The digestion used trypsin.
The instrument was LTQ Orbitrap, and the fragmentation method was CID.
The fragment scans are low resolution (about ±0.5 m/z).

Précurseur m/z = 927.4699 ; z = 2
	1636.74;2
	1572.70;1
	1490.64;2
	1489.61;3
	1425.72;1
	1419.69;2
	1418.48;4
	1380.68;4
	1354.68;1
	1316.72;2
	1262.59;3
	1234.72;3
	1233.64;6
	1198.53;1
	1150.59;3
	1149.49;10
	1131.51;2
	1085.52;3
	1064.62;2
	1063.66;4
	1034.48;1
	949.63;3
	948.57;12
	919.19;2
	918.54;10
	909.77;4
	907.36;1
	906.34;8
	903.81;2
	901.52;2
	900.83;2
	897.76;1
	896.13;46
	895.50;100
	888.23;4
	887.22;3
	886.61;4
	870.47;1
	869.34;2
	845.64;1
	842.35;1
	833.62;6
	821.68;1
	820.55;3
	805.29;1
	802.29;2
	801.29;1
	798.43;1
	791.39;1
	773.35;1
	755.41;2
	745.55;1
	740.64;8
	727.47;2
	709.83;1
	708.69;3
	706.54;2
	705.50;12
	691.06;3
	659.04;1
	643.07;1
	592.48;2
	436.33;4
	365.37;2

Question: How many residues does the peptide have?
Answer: The peptide has 18 residues.

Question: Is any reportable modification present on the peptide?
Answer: Yes, it has oxidation on M6.

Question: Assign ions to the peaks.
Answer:
y4+: 436.33
y6+: 592.48
y13++: 691.06
y7+: 705.50
y7+ iso1: 706.54
y14++: 740.64
y8+: 820.55
y8+ iso1: 821.68
y16++: 833.62
b9-H2O+: 888.23
b9+: 906.34
b9+ iso1: 907.36
prec-H2O++: 918.54
y9+: 948.57
y9+ iso1: 949.63
y10+: 1063.66
y10+ iso1: 1064.62
b11-H2O+: 1131.51
b11+: 1149.49
b11+ iso1: 1150.59
y12+: 1233.64
y12+ iso1: 1234.72
b12+: 1262.59
y13+: 1380.68
b14+: 1418.48
b15+: 1489.61
b15+ iso1: 1490.64
b16+: 1636.74

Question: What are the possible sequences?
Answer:
1. STGEVM(ox)GLDKDLGVAFAK - confident

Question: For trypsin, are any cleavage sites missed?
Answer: Yes: after K10 (1 in all).